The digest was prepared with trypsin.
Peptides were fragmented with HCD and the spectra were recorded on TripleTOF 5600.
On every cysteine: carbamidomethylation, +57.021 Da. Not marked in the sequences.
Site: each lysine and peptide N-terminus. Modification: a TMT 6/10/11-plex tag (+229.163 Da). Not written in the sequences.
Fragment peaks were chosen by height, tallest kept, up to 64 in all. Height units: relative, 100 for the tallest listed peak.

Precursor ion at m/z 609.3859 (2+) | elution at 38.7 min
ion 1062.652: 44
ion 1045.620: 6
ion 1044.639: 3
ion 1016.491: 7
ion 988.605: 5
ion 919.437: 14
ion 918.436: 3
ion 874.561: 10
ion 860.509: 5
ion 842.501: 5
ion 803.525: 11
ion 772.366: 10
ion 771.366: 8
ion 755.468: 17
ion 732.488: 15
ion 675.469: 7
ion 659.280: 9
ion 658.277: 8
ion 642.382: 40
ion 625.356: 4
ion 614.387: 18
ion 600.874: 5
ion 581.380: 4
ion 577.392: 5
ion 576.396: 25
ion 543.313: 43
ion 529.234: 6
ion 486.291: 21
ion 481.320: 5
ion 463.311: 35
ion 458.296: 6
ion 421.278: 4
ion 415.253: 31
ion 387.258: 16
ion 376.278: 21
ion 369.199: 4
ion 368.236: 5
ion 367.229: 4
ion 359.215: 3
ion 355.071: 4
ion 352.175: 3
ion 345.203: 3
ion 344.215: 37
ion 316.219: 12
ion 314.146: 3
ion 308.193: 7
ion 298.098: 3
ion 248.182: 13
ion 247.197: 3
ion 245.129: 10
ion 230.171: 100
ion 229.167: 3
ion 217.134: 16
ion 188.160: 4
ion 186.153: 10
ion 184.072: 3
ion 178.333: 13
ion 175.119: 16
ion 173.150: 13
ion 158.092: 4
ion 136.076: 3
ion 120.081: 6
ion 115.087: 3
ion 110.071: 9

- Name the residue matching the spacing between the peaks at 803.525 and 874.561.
  Delta = 71.036; match: alanine (A) (residue mass 71.037).

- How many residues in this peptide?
  Its length is 8 residues.

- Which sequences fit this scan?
  NAAGVISK, 99%

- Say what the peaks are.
  230.171 = intact tag, 316.219 = a1+, 344.215 = b1+, 376.278 = y1+, 387.258 = a2+, 415.253 = b2+, 458.296 = a3+, 463.311 = y2+, 486.291 = b3+, 543.313 = b4+, 576.396 = y3+, 600.874 = p-NH3++, 614.387 = a5+, 625.356 = b5-NH3+, 642.382 = b5+, 675.469 = y4+, 732.488 = y5+, 755.468 = b6+, 803.525 = y6+, 842.501 = b7+, 874.561 = y7+

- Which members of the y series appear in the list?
  y1, y2, y3, y4, y5, y6 and y7.

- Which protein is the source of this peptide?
  Titin (TTN, Q8WZ42), residues 29947 to 29954.

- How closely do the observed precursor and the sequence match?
  The error is +2.2 ppm relative to the theoretical m/z of 609.3845.

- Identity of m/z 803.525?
  The peak at m/z 803.525 is assigned to y6+, which represents the last 6 residues (AGVISK), charge 1+.